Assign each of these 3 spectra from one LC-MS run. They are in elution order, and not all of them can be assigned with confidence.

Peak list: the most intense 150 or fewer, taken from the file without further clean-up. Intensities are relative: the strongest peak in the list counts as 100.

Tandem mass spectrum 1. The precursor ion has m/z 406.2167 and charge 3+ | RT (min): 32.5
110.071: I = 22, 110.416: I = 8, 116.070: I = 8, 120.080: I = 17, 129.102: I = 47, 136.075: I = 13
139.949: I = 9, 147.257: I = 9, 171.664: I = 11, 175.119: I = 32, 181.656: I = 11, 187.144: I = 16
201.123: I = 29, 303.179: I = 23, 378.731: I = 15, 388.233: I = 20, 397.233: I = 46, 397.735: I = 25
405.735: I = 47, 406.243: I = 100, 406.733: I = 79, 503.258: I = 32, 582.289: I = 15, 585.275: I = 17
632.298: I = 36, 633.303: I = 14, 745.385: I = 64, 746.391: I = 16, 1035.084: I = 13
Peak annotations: y1 = 175.12, y2 = 303.18, y4 = 503.26, y5 = 632.30, y6 = 745.39, y5 13C = 633.30, y6 13C = 746.39
Best match: VNEKLEAEQR via the M+1 peak (prob. 99%)
Monoisotopic mass: 1214.6255 Da

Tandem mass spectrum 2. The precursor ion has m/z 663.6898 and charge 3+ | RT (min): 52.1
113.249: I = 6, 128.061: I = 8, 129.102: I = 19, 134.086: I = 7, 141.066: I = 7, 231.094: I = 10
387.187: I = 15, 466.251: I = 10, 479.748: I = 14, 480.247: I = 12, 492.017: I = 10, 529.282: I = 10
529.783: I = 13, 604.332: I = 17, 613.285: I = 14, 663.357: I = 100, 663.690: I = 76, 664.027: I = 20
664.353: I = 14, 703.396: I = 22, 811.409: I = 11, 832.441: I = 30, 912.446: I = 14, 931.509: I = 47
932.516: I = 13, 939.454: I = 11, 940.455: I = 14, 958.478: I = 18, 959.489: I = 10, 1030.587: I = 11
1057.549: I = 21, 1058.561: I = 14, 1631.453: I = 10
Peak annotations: y9 = 931.51, y9²⁺ = 466.25, y10 = 1030.59, b9 = 958.48, b10 = 1057.55, y1-H2O = 129.10, b9-H2O = 940.46, parent³⁺ = 663.36, int VETG = 387.19, parent³⁺ 13C = 663.69, parent³⁺ 13C2 = 664.03, y9 13C = 932.52, b9 13C = 959.49, b10 13C = 1058.56
Best match: NGIVMLGSWVETGDILVGK via the M+1 peak (prob. 30%)

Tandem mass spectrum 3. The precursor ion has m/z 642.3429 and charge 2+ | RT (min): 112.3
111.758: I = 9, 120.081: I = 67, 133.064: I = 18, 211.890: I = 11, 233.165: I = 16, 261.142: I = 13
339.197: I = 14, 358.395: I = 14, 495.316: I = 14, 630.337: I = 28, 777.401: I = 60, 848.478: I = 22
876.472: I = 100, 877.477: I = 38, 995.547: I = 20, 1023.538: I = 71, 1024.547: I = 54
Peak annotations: y2 = 261.14, b6 = 630.34, b7 = 777.40, b8 = 876.47, b9 = 1023.54, a8 = 848.48, a9 = 995.55, imm. F = 120.08, b8 13C = 877.48, b9 13C = 1024.55
Best match: RAPSAFFVFLE (prob. 90%)
Monoisotopic mass: 1282.6710 Da | Specificity: one end was not made by the enzyme

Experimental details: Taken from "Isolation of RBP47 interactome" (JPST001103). The sample analysed here came from Arabidopsis thaliana. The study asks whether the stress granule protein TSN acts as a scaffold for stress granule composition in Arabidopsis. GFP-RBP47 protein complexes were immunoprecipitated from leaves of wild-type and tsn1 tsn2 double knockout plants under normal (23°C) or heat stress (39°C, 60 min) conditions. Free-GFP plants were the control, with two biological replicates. Recorded for this sample: material: leaf; extract: anti-GFP immunoprecipitate, on-bead tryptic digest. Digestion of the proteins employed trypsin. Mass spectrometer: LTQ Orbitrap.